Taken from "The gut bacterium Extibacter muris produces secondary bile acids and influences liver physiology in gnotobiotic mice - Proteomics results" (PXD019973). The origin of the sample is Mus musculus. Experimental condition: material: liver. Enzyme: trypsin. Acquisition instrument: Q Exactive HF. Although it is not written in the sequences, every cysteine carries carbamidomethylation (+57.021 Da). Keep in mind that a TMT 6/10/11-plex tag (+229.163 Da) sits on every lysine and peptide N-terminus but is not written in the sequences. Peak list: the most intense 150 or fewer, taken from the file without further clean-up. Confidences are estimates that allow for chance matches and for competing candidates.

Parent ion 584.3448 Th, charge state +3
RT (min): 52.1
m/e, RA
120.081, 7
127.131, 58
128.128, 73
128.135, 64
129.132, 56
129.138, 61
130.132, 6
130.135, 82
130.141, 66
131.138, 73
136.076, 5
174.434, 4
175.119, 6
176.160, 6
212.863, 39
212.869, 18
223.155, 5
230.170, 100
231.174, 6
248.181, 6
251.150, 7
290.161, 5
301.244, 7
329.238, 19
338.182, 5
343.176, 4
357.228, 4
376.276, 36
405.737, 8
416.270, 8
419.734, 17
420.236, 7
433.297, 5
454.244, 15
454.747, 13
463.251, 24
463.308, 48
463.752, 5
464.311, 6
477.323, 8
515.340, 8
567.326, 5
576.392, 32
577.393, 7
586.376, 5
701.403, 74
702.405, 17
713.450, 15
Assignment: VSVADHSLHLSK, probability 99%
Modified residues: only the fixed ones
Calculated monoisotopic mass: 1750.0143 Da
Mass error: -1.0 ppm
Intensity explained: 89%
Bonds covered: 11 of 11
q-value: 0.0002
Protein match: Peroxiredoxin-4 (Prdx4, O08807)
Position in protein: 70-81
Protein's organism: Mus musculus
Precursor neutral mass: 1750.013 Da
Fragment matches:
mz,ion
376.276,y1
463.308,y2
576.392,y3
713.450,y4
357.228,y4++
329.238,b1
416.270,b2
515.340,b3
586.376,b4
701.403,b5
419.734,b6++
463.251,b7++
223.155,y2-H2O++
454.244,b7-H2O++
301.244,a1
251.150,internal LH
338.182,internal HSL
230.170,whole tag
127.131,reporter
128.128,reporter
128.135,reporter
129.132,reporter
129.138,reporter
130.132,reporter
130.135,reporter
130.141,reporter
131.138,reporter
231.174,whole tag isotope
420.236,b6++ isotope
454.747,b7-H2O++ isotope
463.752,b7++ isotope
464.311,y2 isotope
577.393,y3 isotope
702.405,b5 isotope